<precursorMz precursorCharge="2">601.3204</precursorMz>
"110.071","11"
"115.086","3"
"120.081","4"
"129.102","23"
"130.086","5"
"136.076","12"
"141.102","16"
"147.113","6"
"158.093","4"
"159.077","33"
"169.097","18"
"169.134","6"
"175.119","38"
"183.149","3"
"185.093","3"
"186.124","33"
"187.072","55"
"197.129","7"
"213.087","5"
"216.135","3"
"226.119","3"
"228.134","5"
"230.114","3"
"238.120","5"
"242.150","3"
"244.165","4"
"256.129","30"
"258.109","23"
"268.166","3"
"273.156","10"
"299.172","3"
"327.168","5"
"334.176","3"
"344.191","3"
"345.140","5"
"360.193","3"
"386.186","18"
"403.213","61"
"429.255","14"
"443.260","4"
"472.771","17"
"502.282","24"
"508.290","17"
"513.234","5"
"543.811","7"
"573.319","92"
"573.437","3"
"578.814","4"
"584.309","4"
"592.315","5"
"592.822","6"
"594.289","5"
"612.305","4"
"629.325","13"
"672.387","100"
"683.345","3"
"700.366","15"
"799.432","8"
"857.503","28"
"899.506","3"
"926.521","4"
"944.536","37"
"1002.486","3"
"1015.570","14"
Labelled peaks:
175.119	y1 +R
403.213	y3 +PM
502.282	y4 +V
573.319	y5 +A
672.387	y6 +V
857.503	y7 +K(cam)
429.255	y7++
944.536	y8 +S
472.771	y8++
1015.570	y9 +A
508.290	y9++
543.811	y10++ +A
187.072	b2 +DA
258.109	b3 +A
345.140	b4 +S
629.325	b6 +K(cam)V
700.366	b7 +A
799.432	b8 +V
158.093	y1-NH3
386.186	y3-NH3
926.521	y8-H2O
513.234	b5-NH3
612.305	b6-NH3
159.077	a2
230.114	a3
592.315	precursor-H2O++
169.134	int(VP-CO)
197.129	int(VP)
268.166	int(AVP)
273.156	int(SK(cam))
344.191	int(ASK(cam))
443.260	int(ASK(cam)V)
592.822	precursor-H2O++ isotope
Candidates:
* DAASK(cam)VAVPMR: 0.90
PTMs: carbamidomethylation on K5
Molecular formula: C50H88N16O16S
Calculated monoisotopic mass: 1200.6285 Da
Precursor mass error: -1.9 ppm
Explained intensity: 74%
Protein match: Laminin subunit alpha-3 (LAMA3, Q16787)
Residues: 2382-2392
Taxon: Homo sapiens

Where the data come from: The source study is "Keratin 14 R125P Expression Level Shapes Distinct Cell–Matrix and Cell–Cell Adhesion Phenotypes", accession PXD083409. Species of origin: Homo sapiens. The study asks how the expression level of the dominant keratin 14 R125P mutation, which causes epidermolysis bullosa simplex, reshapes the adhesome and matrisome. Integrin adhesion complexes were isolated from isogenic human keratinocyte lines expressing defined ratios of wild-type and mutant K14 and quantified by label-free spectral-count proteomics. Recorded for this sample: material: integrin adhesion complexes from keratinocytes; time: 72 h culture; extract: DTBP-crosslinked integrin adhesion complex isolation, in-gel trypsin digestion. Enzymatic digestion was performed using trypsin. Acquired on Q Exactive HF.